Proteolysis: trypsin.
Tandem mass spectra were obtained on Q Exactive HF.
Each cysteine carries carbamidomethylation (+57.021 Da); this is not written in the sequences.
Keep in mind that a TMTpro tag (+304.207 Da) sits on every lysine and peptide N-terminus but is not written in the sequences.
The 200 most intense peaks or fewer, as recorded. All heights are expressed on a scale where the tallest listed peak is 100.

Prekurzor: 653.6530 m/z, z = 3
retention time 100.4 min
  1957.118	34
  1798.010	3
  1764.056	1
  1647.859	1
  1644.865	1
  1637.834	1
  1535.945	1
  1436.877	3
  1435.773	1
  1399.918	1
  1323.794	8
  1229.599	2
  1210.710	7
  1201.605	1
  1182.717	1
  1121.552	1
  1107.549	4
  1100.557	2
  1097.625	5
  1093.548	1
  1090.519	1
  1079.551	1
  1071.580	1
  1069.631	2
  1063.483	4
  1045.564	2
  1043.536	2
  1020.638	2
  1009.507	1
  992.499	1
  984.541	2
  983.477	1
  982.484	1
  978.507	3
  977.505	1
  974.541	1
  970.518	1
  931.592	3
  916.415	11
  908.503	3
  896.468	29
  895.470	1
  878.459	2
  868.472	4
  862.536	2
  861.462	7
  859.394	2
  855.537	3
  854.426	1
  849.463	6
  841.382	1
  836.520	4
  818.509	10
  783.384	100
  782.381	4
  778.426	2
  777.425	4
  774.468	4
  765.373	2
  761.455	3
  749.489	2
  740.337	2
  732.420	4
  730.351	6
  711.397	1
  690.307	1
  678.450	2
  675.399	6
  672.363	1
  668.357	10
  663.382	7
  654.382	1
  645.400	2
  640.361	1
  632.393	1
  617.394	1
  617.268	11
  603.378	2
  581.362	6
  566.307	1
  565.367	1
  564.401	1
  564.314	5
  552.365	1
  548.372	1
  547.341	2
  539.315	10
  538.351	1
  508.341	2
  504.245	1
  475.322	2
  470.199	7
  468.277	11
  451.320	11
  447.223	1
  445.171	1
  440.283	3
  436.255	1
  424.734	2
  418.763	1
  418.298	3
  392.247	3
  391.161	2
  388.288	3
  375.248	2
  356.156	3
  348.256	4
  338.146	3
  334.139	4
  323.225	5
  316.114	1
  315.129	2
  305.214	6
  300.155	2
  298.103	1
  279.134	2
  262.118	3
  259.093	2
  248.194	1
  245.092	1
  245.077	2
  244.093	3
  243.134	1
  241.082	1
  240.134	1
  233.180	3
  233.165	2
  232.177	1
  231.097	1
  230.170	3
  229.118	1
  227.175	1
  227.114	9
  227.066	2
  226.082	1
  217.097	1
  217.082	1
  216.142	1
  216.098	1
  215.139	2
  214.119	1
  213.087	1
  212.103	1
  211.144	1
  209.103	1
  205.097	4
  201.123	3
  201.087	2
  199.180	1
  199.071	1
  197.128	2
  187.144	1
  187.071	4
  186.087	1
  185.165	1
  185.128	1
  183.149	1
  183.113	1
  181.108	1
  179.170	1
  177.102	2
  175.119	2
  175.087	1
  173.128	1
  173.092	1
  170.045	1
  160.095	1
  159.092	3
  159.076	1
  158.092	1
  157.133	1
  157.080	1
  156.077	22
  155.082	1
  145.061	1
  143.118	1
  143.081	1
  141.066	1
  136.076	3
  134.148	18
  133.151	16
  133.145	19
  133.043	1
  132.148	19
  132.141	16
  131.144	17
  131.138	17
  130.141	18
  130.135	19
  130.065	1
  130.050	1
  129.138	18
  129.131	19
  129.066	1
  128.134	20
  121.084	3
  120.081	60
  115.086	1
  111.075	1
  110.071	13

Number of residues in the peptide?
Peptide length = 14 residues.

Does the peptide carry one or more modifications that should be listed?
Negative.

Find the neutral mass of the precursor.
Using (m/z − 1.00728) × 3, the mass is 1957.937 Da.

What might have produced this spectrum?
YAEDIFGELFNEAH (99%)

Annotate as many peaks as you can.
- immonium H, 110.07
- immonium H iso1, 111.08
- immonium F, 120.08
- immonium F iso1, 121.08
- reporter ion, 128.13
- reporter ion, 129.13
- reporter ion, 129.14
- reporter ion, 130.14
- reporter ion, 130.14
- reporter ion, 131.14
- reporter ion, 131.14
- reporter ion, 132.14
- reporter ion, 132.15
- reporter ion, 133.15
- reporter ion, 133.15
- reporter ion, 134.15
- immonium Y, 136.08
- y1, 156.08
- y1 iso1, 157.08
- int(GE-CO), 159.08
- int(AE-CO), 173.09
- int(FG-CO), 177.10
- int(GE), 187.07
- int(AE), 201.09
- int(DI-CO), 201.12
- int(FG), 205.10
- y2-H2O, 209.10
- int(EL-CO), 215.14
- int(NE-CO), 216.10
- int(EL-CO) iso1, 216.14
- int(ED-CO), 217.08
- int(NE-H2O), 226.08
- int(ED-H2O), 227.07
- y2, 227.11
- int(DI), 229.12
- int(EL), 243.13
- int(NE), 244.09
- int(ED), 245.08
- int(FN), 262.12
- int(AED-H2O), 298.10
- int(GEL), 300.16
- tag ion, 305.21
- int(NEA), 315.13
- int(AED), 316.11
- int(FGE), 334.14
- y3-H2O, 338.15
- y3, 356.16
- int(FNE), 391.16
- a1, 440.28
- int(IFGE), 447.22
- b1, 468.28
- y4, 470.20
- int(ELFN), 504.25
- b2, 539.32
- y5, 617.27
- a3, 640.36
- b3, 668.36
- y6, 730.35
- b4-H2O, 765.37
- b4, 783.38
- y7-H2O, 841.38
- y7, 859.39
- a5, 868.47
- b5-H2O, 878.46
- b5, 896.47
- y8, 916.42
- b6, 1043.54
- y9, 1063.48
- b7, 1100.56
- a8, 1201.61
- b8, 1229.60

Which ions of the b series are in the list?
b1, b2, b3, b4, b5, b6, b7 and b8.